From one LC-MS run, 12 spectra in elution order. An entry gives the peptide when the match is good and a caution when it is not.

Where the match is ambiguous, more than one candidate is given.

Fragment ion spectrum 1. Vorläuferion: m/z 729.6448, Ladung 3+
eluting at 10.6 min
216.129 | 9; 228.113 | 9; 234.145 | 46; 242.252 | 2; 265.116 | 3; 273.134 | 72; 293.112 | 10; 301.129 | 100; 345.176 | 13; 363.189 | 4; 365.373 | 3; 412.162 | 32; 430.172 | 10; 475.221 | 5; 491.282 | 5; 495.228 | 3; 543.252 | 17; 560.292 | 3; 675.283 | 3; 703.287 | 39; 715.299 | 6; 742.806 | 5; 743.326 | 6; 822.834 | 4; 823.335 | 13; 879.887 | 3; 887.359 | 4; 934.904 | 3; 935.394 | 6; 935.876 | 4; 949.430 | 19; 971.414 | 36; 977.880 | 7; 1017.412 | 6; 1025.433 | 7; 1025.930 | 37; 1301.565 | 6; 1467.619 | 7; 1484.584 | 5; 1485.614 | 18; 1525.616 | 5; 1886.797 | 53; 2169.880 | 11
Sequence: not identified

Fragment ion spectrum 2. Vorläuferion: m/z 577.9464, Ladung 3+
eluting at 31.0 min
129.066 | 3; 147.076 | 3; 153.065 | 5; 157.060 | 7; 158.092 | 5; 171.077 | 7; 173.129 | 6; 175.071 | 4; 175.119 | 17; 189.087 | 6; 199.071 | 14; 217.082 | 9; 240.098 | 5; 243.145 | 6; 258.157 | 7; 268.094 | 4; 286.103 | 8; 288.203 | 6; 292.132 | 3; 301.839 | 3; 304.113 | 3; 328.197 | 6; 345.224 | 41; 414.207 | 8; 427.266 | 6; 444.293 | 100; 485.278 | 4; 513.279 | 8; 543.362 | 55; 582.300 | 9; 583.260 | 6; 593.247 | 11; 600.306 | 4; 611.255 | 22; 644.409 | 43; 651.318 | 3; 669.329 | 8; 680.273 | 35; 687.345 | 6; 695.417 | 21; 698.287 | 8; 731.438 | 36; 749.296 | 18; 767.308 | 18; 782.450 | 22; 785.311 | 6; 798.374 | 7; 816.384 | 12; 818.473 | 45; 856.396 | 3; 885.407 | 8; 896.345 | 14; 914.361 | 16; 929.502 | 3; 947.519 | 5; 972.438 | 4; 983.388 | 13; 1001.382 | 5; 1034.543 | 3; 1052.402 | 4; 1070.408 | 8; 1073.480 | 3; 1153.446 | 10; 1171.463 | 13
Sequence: RTS[Phospho]SVSSESSTVVGLR
Confidence: 0.70
Alternatives: RTSS[Phospho]VSSESSTVVGLR (confidence 0.20)
The fragments leave the site open.
Species: Sordaria macrospora
Fragment matches for the first candidate:
mz,ion
147.076,int(SS-CO)
157.060,int(SS-H2O)
158.092,y1-NH3+
171.077,int(ST-H2O)
175.071,int(SS)
175.119,y1+
189.087,int(ST)
199.071,int(SE-H2O)
217.082,int(SE)
258.157,b2+
286.103,int(SSE-H2O)
288.203,y2+
304.113,int(SSE)
328.197,y3-NH3+
345.224,y3+
414.207,b4-H3PO4+
427.266,y4-NH3+
444.293,y4+
513.279,b5-H3PO4+
543.362,y5+
583.260,a5+
593.247,b5-H2O+
600.306,b6-H3PO4+
611.255,b5+
644.409,y6+
680.273,b6-H2O+
687.345,b7-H3PO4+
698.287,b6+
731.438,y7+
767.308,b7-H2O+
785.311,b7+
816.384,b8-H3PO4+
818.473,y8+
896.345,b8-H2O+
914.361,b8+
929.502,y9-H2O+
947.519,y9+
983.388,b9-H2O+
1034.543,y10+
1070.408,b10-H2O+
1171.463,b11-H2O+

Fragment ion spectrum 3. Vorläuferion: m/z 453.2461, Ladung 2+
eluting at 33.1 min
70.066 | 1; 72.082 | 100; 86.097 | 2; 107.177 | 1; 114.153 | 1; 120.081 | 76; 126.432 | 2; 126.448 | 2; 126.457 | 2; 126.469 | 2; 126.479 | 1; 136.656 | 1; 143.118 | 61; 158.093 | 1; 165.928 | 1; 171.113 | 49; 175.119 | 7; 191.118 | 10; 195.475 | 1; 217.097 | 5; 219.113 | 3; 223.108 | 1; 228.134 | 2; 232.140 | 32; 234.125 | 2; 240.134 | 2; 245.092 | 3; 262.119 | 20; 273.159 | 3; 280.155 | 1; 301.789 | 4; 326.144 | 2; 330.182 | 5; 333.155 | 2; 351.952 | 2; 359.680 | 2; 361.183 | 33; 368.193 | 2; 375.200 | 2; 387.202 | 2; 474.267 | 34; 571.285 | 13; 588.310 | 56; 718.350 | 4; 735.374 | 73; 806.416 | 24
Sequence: VAFNIEGR
Confidence: 0.99
Alternatives: none in contention
Error: +1.1 ppm
Bond coverage: 7 of 7
Species: Sordaria macrospora
Fragment matches:
mz,ion
72.082,imm(V)
86.097,imm(L/I)
120.081,imm(F)
143.118,a2+
158.093,y1-NH3+
171.113,b2+
175.119,y1+
191.118,int(AF-CO)
219.113,int(AF)
228.134,int(NI)
232.140,y2+
234.125,int(FN-CO)
262.119,int(FN)
333.155,int(AFN)
359.680,y6-NH3++
361.183,y3+
368.193,y6++
375.200,int(FNI)
474.267,y4+
571.285,y5-NH3+
588.310,y5+
718.350,y6-NH3+
735.374,y6+
806.416,y7+

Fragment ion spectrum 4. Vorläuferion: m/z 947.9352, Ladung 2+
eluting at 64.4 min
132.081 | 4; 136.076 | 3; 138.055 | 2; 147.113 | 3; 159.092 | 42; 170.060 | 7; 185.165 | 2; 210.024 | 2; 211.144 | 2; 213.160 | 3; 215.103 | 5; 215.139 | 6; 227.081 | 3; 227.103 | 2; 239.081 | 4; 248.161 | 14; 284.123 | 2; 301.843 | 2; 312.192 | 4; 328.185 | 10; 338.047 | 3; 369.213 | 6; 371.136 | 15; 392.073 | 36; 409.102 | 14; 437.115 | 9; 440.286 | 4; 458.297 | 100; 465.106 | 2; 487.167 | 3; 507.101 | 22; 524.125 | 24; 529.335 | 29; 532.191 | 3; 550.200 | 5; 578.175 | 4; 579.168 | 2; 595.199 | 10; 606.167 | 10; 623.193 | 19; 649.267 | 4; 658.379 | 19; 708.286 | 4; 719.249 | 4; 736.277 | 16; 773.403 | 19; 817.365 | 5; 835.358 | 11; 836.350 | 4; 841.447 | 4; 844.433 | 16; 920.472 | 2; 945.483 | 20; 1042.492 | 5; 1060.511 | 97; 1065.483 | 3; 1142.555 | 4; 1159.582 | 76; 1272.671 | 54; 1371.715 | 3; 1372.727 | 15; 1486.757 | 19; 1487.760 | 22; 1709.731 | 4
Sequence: WC[Cysteinyl]DVLVDTADEAPLTK
Confidence: 0.90
Alternatives: none in contention
Error: +3.7 ppm
Bond coverage: 13 of 15
Species: Sordaria macrospora
Fragment matches:
mz,ion
147.113,y1+
159.092,imm(W)
185.165,int(VL-CO)
211.144,int(PL)
213.160,int(VL)
215.103,int(DV)
215.139,int(LT)
248.161,y2+
312.192,int(PLT)
328.185,int(DVL)
338.047,int(C[Cysteinyl]D)
409.102,b2+
437.115,int(C[Cysteinyl]DV)
440.286,y4-H2O+
458.297,y4+
524.125,b3+
529.335,y5+
550.200,int(C[Cysteinyl]DVL)
595.199,a4+
623.193,b4+
658.379,y6+
708.286,a5+
736.277,b5+
773.403,y7+
835.358,b6+
844.433,y8+
945.483,y9+
1042.492,y10-H2O+
1060.511,y10+
1142.555,y11-NH3+
1159.582,y11+
1272.671,y12+
1371.715,y13+
1486.757,y14+
1487.760,y14+ isotope

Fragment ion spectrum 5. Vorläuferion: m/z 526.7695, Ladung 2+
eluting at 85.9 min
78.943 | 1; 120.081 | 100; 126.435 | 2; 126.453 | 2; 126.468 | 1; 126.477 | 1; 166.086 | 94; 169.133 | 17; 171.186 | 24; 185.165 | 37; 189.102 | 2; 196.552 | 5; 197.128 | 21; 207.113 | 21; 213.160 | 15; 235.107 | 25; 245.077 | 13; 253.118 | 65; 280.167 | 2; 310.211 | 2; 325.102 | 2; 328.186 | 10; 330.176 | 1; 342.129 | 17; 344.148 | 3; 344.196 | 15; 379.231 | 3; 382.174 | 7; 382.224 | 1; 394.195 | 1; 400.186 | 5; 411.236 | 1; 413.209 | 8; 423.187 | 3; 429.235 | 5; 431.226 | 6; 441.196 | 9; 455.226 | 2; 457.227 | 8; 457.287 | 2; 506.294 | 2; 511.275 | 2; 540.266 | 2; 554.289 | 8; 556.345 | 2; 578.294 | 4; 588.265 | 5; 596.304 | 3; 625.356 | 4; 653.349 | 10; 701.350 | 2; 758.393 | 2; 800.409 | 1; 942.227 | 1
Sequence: LVDEPVFSF
Confidence: 0.99
Alternatives: none in contention
Error: +1.7 ppm
Bond coverage: 6 of 8
Species: Sordaria macrospora
Fragment matches:
mz,ion
120.081,imm(F)
166.086,y1+
169.133,int(PV-CO)
185.165,a2+
197.128,int(PV)
213.160,b2+
235.107,y2-H2O+
245.077,int(DE)
253.118,y2+
328.186,b3+
342.129,int(DEP)
344.196,int(PVF)
382.174,y3-H2O+
400.186,y3+
429.235,a4+
431.226,int(PVFS)
441.196,int(VDEP)
457.227,b4+
578.294,y5-H2O+
596.304,y5+
625.356,a6+
653.349,b6+
800.409,b7+

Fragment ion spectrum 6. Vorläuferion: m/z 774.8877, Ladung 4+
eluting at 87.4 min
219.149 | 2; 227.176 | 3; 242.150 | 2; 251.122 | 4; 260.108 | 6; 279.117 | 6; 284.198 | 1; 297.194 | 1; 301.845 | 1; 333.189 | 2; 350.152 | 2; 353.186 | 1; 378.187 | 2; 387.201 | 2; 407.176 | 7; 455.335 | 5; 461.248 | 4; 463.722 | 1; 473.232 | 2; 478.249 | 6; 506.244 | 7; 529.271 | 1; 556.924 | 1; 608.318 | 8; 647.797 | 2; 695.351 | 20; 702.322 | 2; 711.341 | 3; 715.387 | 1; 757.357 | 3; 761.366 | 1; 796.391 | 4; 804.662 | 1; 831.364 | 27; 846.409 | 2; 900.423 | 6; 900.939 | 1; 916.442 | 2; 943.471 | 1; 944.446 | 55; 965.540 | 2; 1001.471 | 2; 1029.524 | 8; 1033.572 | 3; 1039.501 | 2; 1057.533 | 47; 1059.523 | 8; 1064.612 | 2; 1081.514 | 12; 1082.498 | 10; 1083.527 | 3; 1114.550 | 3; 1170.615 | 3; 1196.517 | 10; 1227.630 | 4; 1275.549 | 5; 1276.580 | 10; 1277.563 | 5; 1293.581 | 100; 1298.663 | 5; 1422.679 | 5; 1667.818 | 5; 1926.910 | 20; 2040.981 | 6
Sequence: TEREWELLLGAMFVKPN[Deamidated]GNNTSFQASR
Confidence: 0.80
Alternatives: TEREWELLLGAMFVKPNGN[Deamidated]NTSFQASR (confidence 0.10); TEREWELLLGAMFVKPNGNN[Deamidated]TSFQASR (confidence 0.05)
The fragments leave the site open.
Species: Sordaria macrospora
Fragment matches for the first candidate:
mz,ion
227.176,int(LL)
242.150,int(LGA)
251.122,int(MF-CO)
260.108,int(GAM)
279.117,int(MF)
284.198,int(LLG)
333.189,y3+
350.152,int(AMF)
378.187,int(MFV)
387.201,b3+
407.176,b6-H2O++
461.248,y4+
463.722,b7-H2O++
529.271,b8++
608.318,y5+
695.351,y6+
702.322,b5+
711.341,y13++
796.391,y7+
831.364,b6+
944.446,b7+
1057.533,b8+
1081.514,y10+
1170.615,b9+
1196.517,y11+
1227.630,b10+
1293.581,y12+
1298.663,b11+
1667.818,y15+
1926.910,y18+

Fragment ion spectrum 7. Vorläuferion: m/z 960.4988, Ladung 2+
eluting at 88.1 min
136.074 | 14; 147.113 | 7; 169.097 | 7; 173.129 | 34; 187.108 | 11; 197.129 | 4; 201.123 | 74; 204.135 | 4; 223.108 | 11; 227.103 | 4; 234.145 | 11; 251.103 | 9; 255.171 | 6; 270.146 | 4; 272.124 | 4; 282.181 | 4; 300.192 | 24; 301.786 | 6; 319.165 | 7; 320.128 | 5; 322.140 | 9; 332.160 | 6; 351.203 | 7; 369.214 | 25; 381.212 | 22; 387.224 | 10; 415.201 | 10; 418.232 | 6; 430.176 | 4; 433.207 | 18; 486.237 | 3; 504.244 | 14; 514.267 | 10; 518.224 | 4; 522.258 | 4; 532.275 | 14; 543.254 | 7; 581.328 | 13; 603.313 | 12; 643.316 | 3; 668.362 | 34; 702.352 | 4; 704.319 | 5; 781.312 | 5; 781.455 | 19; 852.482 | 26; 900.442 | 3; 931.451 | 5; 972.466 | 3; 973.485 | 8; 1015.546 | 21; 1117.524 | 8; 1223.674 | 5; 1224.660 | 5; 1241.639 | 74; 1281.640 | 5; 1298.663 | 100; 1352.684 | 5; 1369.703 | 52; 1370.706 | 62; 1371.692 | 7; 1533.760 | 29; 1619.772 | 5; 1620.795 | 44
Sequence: SLVSYAGPEYALSSIFSK at M+1
Confidence: 0.99
Alternatives: none in contention
Bond coverage: 13 of 17
Species: Sordaria macrospora
Fragment matches:
mz,ion
136.074,imm(Y)
147.113,y1+
169.097,int(VS-H2O)
173.129,a2+
187.108,int(VS)
201.123,b2+
223.108,int(SY-CO)
227.103,int(PE)
234.145,y2+
251.103,int(SY)
282.181,b3-H2O+
300.192,b3+
322.140,int(SYA)
369.214,b4-H2O+
381.212,y3+
387.224,b4+
532.275,b5-H2O+
581.328,y5+
603.313,b6-H2O+
668.362,y6+
852.482,y8+
1015.546,y9+
1241.639,y11+
1281.640,y12-NH3+
1298.663,y12+
1352.684,y13-NH3+
1369.703,y13+
1370.706,y13+ isotope

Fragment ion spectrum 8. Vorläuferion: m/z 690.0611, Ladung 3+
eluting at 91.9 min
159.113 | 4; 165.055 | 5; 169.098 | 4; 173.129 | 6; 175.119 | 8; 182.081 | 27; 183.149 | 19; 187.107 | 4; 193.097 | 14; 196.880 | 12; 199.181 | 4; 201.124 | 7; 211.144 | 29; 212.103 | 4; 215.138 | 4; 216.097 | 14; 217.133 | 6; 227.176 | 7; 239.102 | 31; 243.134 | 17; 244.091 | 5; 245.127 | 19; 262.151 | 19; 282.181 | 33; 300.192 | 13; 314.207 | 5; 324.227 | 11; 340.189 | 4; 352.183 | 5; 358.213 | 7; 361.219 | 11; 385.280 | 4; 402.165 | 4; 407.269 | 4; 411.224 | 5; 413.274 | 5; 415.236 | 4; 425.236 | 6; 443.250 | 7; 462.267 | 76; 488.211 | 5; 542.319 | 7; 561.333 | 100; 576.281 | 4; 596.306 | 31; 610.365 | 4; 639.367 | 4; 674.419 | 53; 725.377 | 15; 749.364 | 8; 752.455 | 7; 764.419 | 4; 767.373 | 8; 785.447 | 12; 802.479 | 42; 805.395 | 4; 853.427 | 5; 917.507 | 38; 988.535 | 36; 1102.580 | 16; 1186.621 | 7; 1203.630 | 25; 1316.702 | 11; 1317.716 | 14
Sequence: VSILEPIITNADQLVTVSR
Confidence: 0.99
Alternatives: none in contention
Error: +1.9 ppm
Bond coverage: 17 of 18
Species: Sordaria macrospora
Fragment matches:
mz,ion
159.113,a2+
169.098,b2-H2O+
173.129,int(SI-CO)
175.119,y1+
183.149,int(PI-CO)
187.107,b2+
199.181,int(IL-CO)
201.124,int(SI)
211.144,int(PI)
215.138,int(IT)
216.097,int(TN)
227.176,int(IL)
243.134,int(LE)
244.091,int(DQ)
245.127,y2-NH3+
262.151,y2+
282.181,b3-H2O+
300.192,b3+
314.207,int(SIL)
324.227,int(PII)
340.189,int(LEP)
361.219,y3+
385.280,a4+
413.274,b4+
443.250,int(SILE)
462.267,y4+
542.319,b5+
561.333,y5+
639.367,b6+
674.419,y6+
752.455,b7+
785.447,y7-NH3+
802.479,y7+
917.507,y8+
988.535,y9+
1102.580,y10+
1203.630,y11+
1316.702,y12+
1317.716,y12+ isotope

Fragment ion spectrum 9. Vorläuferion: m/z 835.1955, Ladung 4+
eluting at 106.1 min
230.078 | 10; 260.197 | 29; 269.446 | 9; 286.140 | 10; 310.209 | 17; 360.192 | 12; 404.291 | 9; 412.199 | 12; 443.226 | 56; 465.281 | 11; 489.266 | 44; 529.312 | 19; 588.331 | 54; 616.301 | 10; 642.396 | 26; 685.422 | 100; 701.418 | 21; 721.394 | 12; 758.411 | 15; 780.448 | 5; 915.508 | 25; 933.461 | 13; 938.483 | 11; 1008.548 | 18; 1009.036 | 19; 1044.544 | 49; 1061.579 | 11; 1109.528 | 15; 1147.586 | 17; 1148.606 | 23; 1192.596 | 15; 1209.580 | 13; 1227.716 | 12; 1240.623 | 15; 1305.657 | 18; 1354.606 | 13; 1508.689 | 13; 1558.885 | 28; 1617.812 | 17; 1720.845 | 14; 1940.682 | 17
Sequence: IKTWLPYSSALSSGEVPVYTLEDVLVNDIK at M+1
Confidence: 0.90
Alternatives: none in contention
Bond coverage: 8 of 29
Species: Sordaria macrospora
Fragment matches:
mz,ion
260.197,y2+
286.140,int(GEV)
360.192,int(PVY)
489.266,y4+
529.312,b4+
588.331,y5+
642.396,b5+
701.418,y6+
915.508,y8+
1044.544,y9+

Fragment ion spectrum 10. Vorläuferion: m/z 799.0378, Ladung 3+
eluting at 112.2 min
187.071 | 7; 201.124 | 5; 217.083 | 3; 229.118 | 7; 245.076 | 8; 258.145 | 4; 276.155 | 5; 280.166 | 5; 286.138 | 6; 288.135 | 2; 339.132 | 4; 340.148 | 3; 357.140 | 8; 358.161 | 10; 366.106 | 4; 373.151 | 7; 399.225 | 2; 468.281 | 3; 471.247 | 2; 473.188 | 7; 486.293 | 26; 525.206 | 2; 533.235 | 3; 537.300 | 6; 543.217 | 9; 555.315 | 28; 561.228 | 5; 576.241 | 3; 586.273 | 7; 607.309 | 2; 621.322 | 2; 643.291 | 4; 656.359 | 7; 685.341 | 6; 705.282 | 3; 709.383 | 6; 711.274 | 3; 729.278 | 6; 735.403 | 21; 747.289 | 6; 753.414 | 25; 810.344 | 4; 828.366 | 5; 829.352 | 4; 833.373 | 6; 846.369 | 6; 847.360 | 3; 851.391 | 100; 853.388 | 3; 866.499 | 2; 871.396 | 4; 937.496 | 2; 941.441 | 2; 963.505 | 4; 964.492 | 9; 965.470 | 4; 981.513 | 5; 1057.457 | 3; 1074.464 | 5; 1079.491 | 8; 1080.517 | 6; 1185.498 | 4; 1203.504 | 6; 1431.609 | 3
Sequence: ADSTWGEVLDELDLPTS[Phospho]PLEK
Confidence: 0.98
Alternatives: none in contention
Error: +1.5 ppm
Bond coverage: 11 of 20
Species: Sordaria macrospora
Fragment matches:
mz,ion
187.071,b2+
201.124,int(EV-CO)
217.083,int(DE-CO)
229.118,int(EV)
245.076,int(DE)
258.145,y2-H2O+
276.155,y2+
286.138,int(GEV)
288.135,int(TW)
340.148,int(LDE-H2O)
357.140,b4-H2O+
358.161,int(LDE)
366.106,int(PTS[Phospho])
373.151,int(WGE)
399.225,int(GEVL)
468.281,y4-H2O+
471.247,int(LDEL)
473.188,int(DELD)
486.293,y4+
533.235,a5+
543.217,b5-H2O+
555.315,y5-H3PO4+
561.228,b5+
576.241,int(PTS[Phospho]PL)
656.359,y6-H3PO4+
705.282,int(PTS[Phospho]PLE)
729.278,b7-H2O+
747.289,b7+
753.414,y7-H3PO4+
828.366,b8-H2O+
833.373,y7-H2O+
846.369,b8+
851.391,y7+
866.499,y8-H3PO4+
941.441,b9-H2O+
964.492,y8+
981.513,y9-H3PO4+
1074.464,b10+
1079.491,y9+
1185.498,b11-H2O+
1203.504,b11+
1431.609,b13+

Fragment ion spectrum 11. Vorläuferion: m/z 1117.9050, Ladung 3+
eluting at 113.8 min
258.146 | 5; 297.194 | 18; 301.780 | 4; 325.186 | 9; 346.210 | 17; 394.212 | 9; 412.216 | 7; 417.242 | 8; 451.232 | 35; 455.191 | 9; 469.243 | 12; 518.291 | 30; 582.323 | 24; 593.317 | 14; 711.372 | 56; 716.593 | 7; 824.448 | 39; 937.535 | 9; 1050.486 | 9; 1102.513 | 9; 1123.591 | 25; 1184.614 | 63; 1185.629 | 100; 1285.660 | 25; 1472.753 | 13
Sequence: [Delta:H(2)C(2)]-AGGLSGIEIIEGVVVSDEEWTPQNDLVTAAQK
Confidence: 0.40
Alternatives: something unlisted (confidence 0.60)
Fragment matches:
mz,ion
258.146,y2-NH3+
297.194,a4+
325.186,b4+
346.210,y3+
394.212,b5-H2O+
412.216,b5+
417.242,y4+
451.232,b6-H2O+
469.243,b6+
518.291,y5+
582.323,b7+
711.372,b8+
824.448,b9+
937.535,b10+
1123.591,b12+
1184.614,y11+
1285.660,y12+

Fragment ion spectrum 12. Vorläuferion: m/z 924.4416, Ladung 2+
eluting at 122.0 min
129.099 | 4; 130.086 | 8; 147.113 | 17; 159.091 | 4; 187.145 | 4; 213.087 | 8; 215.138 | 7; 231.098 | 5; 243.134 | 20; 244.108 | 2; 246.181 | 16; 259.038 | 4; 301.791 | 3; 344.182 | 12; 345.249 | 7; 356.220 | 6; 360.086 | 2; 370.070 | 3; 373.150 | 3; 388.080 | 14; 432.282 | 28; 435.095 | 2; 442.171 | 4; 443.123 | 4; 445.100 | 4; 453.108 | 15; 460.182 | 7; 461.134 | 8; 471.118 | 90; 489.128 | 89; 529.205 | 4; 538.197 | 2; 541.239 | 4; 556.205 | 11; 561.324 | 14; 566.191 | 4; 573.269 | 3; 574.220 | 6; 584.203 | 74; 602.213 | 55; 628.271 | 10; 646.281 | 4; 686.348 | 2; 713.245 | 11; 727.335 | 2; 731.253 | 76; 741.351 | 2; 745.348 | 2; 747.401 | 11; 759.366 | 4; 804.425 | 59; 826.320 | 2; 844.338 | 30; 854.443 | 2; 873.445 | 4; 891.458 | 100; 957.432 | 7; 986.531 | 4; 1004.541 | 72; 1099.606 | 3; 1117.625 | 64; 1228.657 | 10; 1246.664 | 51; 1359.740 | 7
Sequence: C[Pyro-carbamidomethyl]DETLELLSGWESVVK
Confidence: 0.75
Alternatives: something unlisted (confidence 0.25)
Fragment matches:
mz,ion
130.086,y1-NH3+
147.113,y1+
159.091,imm(W)
187.145,int(TL-CO)
213.087,int(ET-H2O)
215.138,int(TL)
231.098,int(ET)
243.134,int(LE)
244.108,int(GW)
246.181,y2+
259.038,b2+
344.182,int(ETL)
345.249,y3+
356.220,int(LEL)
360.086,a3+
370.070,b3-H2O+
373.150,int(GWE)
388.080,b3+
432.282,y4+
460.182,int(SGWE)
461.134,a4+
471.118,b4-H2O+
489.128,b4+
561.324,y5+
574.220,a5+
584.203,b5-H2O+
602.213,b5+
713.245,b6-H2O+
731.253,b6+
747.401,y6+
804.425,y7+
826.320,b7-H2O+
844.338,b7+
873.445,y8-H2O+
891.458,y8+
986.531,y9-H2O+
1004.541,y9+
1099.606,y10-H2O+
1117.625,y10+
1228.657,y11-H2O+
1246.664,y11+
1359.740,y12+

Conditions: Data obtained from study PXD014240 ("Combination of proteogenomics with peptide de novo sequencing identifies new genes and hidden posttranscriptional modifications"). This one is from Sordaria macrospora. Conditions of this sample: strain: R19027 (wild type); genotype: wild type; genome: PRJNA391581; material: mycelium; time: 7 days; medium: BMM liquid medium; method: trypsin digestion, pH 8. The protein sample was treated with trypsin for digestion.